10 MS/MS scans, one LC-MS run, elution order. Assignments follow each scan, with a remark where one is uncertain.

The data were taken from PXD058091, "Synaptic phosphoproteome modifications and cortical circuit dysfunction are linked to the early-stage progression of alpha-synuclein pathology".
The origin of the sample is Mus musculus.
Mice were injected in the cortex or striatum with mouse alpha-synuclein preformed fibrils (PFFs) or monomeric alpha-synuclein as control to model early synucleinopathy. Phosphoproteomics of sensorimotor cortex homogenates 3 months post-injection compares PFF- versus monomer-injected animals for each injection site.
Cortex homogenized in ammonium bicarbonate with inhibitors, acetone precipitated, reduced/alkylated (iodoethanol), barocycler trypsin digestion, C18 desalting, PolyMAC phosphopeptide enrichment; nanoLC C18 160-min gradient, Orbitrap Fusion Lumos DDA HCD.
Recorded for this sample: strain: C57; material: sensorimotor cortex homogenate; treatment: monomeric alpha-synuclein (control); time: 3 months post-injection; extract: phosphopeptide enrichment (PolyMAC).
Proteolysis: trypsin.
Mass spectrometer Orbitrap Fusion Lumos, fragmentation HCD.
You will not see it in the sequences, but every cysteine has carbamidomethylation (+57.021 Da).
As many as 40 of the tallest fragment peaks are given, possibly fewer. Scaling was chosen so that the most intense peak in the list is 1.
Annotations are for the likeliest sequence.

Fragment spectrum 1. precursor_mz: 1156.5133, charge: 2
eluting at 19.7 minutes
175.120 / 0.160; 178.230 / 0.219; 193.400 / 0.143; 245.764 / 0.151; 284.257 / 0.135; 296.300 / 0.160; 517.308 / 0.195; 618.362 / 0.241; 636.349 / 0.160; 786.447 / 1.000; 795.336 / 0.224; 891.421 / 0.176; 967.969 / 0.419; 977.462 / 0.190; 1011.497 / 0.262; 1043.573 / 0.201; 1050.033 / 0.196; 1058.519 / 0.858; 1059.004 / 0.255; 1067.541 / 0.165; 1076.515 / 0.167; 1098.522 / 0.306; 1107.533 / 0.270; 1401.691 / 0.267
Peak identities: 786.447 is y7, 1107.533 is p-H3PO4^2, 618.362 is y5, 795.336 is b10, 517.308 is y4, 175.120 is y1
Possible identities:
1) SSSPGAGGGHSTSTSTS[Phospho]PATTLQR | 35%
2) SSSPGAGGGHS[Phospho]TSTSTSPATTLQR | 5%
3) SSSPGAGGGHSTSTS[Phospho]TSPATTLQR | 5%

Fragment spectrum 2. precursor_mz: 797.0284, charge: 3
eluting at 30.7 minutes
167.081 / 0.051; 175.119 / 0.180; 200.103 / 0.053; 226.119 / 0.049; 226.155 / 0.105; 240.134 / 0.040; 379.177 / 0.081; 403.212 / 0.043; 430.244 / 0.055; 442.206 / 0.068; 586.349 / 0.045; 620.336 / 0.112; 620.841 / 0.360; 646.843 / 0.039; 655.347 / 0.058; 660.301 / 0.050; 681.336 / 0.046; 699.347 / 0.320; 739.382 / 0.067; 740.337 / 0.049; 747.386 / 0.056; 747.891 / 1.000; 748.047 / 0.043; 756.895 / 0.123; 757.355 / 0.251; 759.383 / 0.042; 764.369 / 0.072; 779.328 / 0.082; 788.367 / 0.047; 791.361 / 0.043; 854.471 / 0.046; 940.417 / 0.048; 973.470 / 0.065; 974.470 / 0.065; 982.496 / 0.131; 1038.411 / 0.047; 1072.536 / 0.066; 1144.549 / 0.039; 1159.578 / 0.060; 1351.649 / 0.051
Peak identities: 757.355 is y7, 175.119 is y1, 982.496 is y9, 379.177 is y7^2, 764.369 is p-H3PO4^3, 442.206 is b4-H3PO4, 1351.649 is y13, 660.301 is y6, 940.417 is b8-H3PO4, 1038.411 is b8, 791.361 is p-NH3^3
Possible identities:
1) RSS[Phospho]EPQLCPGNTPKPPGESDR | 50%
2) RS[Phospho]SEPQLCPGNTPKPPGESDR | 40%

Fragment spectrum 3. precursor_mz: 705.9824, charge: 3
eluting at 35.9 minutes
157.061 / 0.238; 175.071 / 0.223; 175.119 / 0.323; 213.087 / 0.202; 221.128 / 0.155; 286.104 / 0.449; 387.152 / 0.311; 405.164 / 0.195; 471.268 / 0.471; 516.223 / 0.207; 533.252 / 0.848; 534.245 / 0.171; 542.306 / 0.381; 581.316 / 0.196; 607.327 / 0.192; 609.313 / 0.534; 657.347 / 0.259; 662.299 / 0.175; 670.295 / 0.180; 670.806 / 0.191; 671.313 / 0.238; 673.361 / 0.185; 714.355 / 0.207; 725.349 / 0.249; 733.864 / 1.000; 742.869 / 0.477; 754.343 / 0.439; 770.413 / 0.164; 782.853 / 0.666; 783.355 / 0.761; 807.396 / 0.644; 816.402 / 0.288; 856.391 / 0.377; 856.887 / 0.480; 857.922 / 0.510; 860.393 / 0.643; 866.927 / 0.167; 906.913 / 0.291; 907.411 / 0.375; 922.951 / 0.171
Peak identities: 733.864 is y14-H3PO4^2, 533.252 is y4, 783.355 is y14^2 M+1, 782.853 is y14^2, 807.396 is y15-H3PO4^2, 860.393 is y7, 857.922 is y16-H3PO4^2, 856.887 is y15^2 M+1, 286.104 is b3-H2O, 754.343 is y13^2, 856.391 is y15^2, 907.411 is y16^2 M+1, 175.119 is y1, 387.152 is b4-H2O, 906.913 is y16^2, 157.061 is b2-H2O, 175.071 is b2, 516.223 is y4-NH3, 405.164 is b4, 670.295 is y11^2, 662.299 is y5
Possible identities:
1) SSETFGPAGVRS[Phospho]PTEPTCR | 98%

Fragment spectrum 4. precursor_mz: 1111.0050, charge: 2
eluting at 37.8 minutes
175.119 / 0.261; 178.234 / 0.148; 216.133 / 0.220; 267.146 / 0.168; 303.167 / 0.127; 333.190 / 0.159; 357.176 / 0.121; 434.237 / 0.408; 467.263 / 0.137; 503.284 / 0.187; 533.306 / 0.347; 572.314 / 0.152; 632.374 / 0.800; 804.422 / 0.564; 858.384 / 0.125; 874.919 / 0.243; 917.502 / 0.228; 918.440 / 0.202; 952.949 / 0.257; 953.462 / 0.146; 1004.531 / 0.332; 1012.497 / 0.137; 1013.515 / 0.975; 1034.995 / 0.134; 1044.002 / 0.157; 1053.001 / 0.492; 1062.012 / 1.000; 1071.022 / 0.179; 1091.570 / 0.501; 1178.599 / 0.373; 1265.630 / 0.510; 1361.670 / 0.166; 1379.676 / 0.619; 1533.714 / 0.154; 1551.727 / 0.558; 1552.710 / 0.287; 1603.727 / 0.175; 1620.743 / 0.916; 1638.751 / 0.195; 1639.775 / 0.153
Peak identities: 1062.012 is p-H3PO4^2, 1620.743 is y17-H3PO4, 632.374 is y6, 1379.676 is y14, 804.422 is y8, 1551.727 is y16, 1265.630 is y13, 1091.570 is y11, 434.237 is y4, 1178.599 is y12, 533.306 is y5, 1004.531 is y10, 175.119 is y1, 874.919 is y18-H3PO4^2, 917.502 is y9, 216.133 is int. SK, 918.440 is y19-H3PO4^2, 503.284 is b5, 1361.670 is y14-H2O, 333.190 is y3, 1533.714 is y16-H2O, 303.167 is int. SSK, 357.176 is b4-H2O
Possible identities:
1) LSSSKS[Phospho]GDNSSSSLGDVVTGTR | 90%
2) LSSS[Phospho]KSGDNSSSSLGDVVTGTR | 10%

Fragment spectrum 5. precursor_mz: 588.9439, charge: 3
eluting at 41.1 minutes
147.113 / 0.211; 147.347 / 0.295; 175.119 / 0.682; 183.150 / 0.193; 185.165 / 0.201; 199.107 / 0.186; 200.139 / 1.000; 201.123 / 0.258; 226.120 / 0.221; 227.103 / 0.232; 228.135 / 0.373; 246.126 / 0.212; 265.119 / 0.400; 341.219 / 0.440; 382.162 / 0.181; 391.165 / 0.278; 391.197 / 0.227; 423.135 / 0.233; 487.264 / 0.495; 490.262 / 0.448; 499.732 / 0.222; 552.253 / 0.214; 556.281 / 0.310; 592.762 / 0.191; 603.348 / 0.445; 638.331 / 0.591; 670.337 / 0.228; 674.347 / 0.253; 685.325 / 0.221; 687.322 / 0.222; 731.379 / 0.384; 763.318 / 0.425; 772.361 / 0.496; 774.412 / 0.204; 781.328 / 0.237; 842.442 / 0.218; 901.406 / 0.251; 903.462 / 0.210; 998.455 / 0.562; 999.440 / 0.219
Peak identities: 200.139 is a2, 175.119 is y1, 998.455 is y9-H3PO4, 772.361 is y7-H3PO4, 487.264 is y4, 341.219 is b3, 228.135 is b2, 556.281 is p-H3PO4^3, 901.406 is y8-H3PO4, 499.732 is y9-H3PO4^2, 685.325 is y6-H3PO4
Possible identities:
1) NILVQTPESES[Phospho]PQSR | 90%
2) NILVQTPES[Phospho]ESPQSR | 5%

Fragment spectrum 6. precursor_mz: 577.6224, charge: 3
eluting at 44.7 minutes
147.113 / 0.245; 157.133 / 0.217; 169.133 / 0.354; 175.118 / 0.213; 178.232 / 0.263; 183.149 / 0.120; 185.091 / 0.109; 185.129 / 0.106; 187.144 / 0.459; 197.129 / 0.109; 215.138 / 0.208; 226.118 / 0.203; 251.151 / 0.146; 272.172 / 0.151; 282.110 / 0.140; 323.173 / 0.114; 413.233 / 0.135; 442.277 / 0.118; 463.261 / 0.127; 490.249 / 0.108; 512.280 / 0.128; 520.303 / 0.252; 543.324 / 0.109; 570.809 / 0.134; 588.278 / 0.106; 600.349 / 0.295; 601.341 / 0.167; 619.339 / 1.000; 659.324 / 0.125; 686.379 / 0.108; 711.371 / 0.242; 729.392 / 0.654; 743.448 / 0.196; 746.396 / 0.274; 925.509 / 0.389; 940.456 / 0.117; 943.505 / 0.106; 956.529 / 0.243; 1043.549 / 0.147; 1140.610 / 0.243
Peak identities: 729.392 is y7, 925.509 is y9, 600.349 is y6, 711.371 is y7-H2O, 157.133 is a2, 175.118 is y1, 272.172 is y2, 463.261 is y9^2, 659.324 is y12^2, 442.277 is y4, 323.173 is int. PQP, 543.324 is y5, 185.129 is b2
Possible identities:
1) ALQTS[Phospho]PQPVEGTGLPR | 85%
2) ALQT[Phospho]SPQPVEGTGLPR | 15%

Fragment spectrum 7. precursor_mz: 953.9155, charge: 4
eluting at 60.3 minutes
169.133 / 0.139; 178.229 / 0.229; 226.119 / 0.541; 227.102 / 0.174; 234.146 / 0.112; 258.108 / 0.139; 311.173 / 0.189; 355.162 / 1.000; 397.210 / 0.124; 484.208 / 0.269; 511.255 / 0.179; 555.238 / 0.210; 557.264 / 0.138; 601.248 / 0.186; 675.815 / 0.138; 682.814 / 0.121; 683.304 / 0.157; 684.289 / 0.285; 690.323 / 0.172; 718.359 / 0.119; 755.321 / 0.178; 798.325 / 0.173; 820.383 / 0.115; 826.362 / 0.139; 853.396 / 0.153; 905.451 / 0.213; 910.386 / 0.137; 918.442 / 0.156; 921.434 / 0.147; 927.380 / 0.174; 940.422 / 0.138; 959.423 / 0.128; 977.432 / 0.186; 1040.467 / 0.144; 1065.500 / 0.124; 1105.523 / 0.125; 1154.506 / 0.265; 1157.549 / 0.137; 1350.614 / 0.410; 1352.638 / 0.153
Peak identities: 355.162 is int. PQE, 1350.614 is y12, 1154.506 is y10, 311.173 is int. PVN, 977.432 is b9-H3PO4, 511.255 is y4, 927.380 is y8, 798.325 is y7, 690.323 is b6-H3PO4, 683.304 is y6, 1040.467 is y9, 940.422 is b17-H3PO4^2, 675.815 is y12^2, 1105.523 is b10-H3PO4, 397.210 is y3, 234.146 is y2
Possible identities:
1) RYVSS[Phospho]DGTEKEEVTMQGMPQEPVNIEDGDNYSK | 45%
2) RYVS[Phospho]SDGTEKEEVTMQGMPQEPVNIEDGDNYSK | 40%

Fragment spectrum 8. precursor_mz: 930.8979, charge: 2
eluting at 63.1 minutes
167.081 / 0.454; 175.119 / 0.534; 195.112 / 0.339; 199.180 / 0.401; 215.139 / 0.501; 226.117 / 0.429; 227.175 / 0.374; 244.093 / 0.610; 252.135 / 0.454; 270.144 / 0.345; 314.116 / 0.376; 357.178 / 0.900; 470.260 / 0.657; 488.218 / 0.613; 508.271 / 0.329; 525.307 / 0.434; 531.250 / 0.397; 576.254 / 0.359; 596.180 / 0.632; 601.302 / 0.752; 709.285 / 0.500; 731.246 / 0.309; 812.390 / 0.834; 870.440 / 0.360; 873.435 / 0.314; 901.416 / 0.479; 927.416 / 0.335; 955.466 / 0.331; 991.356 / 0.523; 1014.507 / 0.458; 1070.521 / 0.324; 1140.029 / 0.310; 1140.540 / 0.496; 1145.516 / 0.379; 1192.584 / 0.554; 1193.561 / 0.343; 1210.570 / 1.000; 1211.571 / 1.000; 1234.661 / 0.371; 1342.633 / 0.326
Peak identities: 601.302 is b5, 470.260 is b4, 991.356 is y8, 709.285 is y6-H3PO4, 199.180 is a2, 227.175 is b2, 870.440 is b8
Possible identities:
1) ILDQMPATPSS[Phospho]PM[Oxidation]YVD | 80%
2) ILDQMPATPS[Phospho]SPM[Oxidation]YVD | 5%

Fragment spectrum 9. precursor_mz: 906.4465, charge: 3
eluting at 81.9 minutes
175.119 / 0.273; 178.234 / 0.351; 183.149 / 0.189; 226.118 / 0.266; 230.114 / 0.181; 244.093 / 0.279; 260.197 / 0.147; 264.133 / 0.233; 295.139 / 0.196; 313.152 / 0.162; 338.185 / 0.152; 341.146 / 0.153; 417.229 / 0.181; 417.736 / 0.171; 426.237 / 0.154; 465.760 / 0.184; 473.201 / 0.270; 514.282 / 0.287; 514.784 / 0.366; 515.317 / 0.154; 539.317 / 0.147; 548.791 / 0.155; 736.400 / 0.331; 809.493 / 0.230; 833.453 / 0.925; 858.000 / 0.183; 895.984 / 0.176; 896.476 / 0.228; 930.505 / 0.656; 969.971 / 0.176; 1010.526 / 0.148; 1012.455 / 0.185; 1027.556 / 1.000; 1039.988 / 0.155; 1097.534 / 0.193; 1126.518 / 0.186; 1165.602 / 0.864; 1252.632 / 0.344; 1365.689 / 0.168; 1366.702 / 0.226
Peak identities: 1027.556 is y9, 833.453 is y7, 930.505 is y8, 514.784 is y9^2 M+1, 736.400 is y6, 514.282 is y9^2, 244.093 is b2, 175.119 is y1, 473.201 is b5, 226.118 is int. GPA, 465.760 is y8^2, 417.229 is y7^2, 230.114 is int. QT, 313.152 is int. PGAS, 548.791 is y10-H3PO4^2, 426.237 is int. PGASI, 338.185 is y2, 1010.526 is y9-NH3, 539.317 is int. PGASIL
Possible identities:
1) DQTGALGPAPGASILSSS[Phospho]PPPPSTLYR | 55%
2) DQTGALGPAPGASILS[Phospho]SSPPPPSTLYR | 20%
3) DQTGALGPAPGASILSS[Phospho]SPPPPSTLYR | 10%

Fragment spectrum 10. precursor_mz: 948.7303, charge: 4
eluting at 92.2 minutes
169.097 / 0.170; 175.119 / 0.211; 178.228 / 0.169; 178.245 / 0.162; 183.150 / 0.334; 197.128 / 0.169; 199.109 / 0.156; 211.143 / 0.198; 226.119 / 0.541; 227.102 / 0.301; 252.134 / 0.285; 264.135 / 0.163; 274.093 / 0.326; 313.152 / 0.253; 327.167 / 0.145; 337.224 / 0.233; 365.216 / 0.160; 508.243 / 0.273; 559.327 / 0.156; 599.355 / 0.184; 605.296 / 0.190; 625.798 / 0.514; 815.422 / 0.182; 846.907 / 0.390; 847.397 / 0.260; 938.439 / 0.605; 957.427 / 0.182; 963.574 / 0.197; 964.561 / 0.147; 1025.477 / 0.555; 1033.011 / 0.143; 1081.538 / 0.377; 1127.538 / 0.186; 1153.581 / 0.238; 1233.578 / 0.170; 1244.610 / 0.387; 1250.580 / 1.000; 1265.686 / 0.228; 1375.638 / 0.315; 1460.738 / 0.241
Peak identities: 1250.580 is y10, 938.439 is y7, 1025.477 is y8, 226.119 is int. PQ, 625.798 is y10^2, 183.150 is int. PL-CO, 227.102 is int. PE, 252.134 is b3, 508.243 is int. PPSPE, 313.152 is int. PQS, 1460.738 is y12, 1153.581 is y21-H3PO4^2, 337.224 is a4, 175.119 is y1, 211.143 is int. PL, 963.574 is b10, 605.296 is int. PPPSPE, 599.355 is int. PPLPPP, 1233.578 is y10-NH3, 365.216 is b4, 559.327 is b6, 199.109 is int. PE-CO, 1033.011 is y18^2
Possible identities:
1) GPPLPPPPPLPQSLTAS[Phospho]PPPSPEPLPQSPLETCYR | 65%
2) GPPLPPPPPLPQS[Phospho]LTASPPPSPEPLPQSPLETCYR | 15%
3) GPPLPPPPPLPQSLT[Phospho]ASPPPSPEPLPQSPLETCYR | 10%